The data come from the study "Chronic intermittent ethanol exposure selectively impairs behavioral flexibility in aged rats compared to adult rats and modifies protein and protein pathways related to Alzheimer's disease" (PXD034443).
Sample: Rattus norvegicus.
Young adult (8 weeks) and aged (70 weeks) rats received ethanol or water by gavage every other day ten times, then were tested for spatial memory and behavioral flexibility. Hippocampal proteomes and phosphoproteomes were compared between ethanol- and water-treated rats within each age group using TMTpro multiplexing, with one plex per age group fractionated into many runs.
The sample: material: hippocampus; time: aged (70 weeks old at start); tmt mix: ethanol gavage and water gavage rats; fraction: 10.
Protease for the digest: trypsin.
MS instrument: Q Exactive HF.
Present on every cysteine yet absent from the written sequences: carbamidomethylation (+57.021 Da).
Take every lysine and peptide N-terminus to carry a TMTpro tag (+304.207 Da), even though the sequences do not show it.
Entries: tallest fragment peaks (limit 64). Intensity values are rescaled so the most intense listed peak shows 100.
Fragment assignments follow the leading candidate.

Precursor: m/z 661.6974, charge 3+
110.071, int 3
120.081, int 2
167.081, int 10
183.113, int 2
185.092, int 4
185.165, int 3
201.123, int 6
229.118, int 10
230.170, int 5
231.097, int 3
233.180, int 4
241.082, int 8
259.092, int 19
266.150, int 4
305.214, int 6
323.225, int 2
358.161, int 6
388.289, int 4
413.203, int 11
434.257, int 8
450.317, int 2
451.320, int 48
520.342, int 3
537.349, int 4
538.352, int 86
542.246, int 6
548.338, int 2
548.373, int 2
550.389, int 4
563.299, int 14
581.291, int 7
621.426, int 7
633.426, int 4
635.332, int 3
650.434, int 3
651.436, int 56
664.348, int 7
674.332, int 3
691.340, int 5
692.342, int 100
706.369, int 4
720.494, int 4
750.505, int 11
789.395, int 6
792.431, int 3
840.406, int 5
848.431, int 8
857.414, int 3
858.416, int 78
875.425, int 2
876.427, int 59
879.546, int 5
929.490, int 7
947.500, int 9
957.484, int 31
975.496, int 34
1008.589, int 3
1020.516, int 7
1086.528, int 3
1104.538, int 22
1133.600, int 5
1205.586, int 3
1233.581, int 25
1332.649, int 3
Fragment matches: 451.32 y1 +K; 538.35 y2 +S; 651.44 y3 +L; 750.51 y4 +V; 879.55 y5 +E; 1008.59 y6 +E; 434.26 b1 +E; 563.30 b2 +E; 692.34 b3 +E; 789.40 b4 +P; 876.43 b5 +S; 975.50 b6 +V; 1104.54 b7 +E; 1233.58 b8 +E; 1332.65 b9 +V; 520.34 y2-H2O; 633.43 y3-H2O; 674.33 b3-H2O; 858.42 b5-H2O; 957.48 b6-H2O; 1086.53 b7-H2O; 664.35 a3; 848.43 a5; 947.50 a6; 1205.59 a8; 167.08 int PS-H2O; 183.11 int LS-H2O; 185.09 int PS; 201.12 int LS; 229.12 int VE; 231.10 int EE-CO; 241.08 int EE-H2O; 259.09 int EE; 358.16 int VEE; 413.20 int EPSV; 542.25 int PSVEE; 305.21 tag ion
Leading candidate: EEEPSVEEVLSK
ID confidence: 99%
Mods: only the fixed ones
Chemical formula: C74[13C]14H145N15[15N]4O31
Precursor mass error: -0.1 ppm
Share of listed intensity explained: 87%
Bonds covered: 11 of 11
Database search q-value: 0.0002
From protein: Adducin 2 (Add2, F8WFS9)
Location: 652-663
Measured neutral mass: 1982.070 Da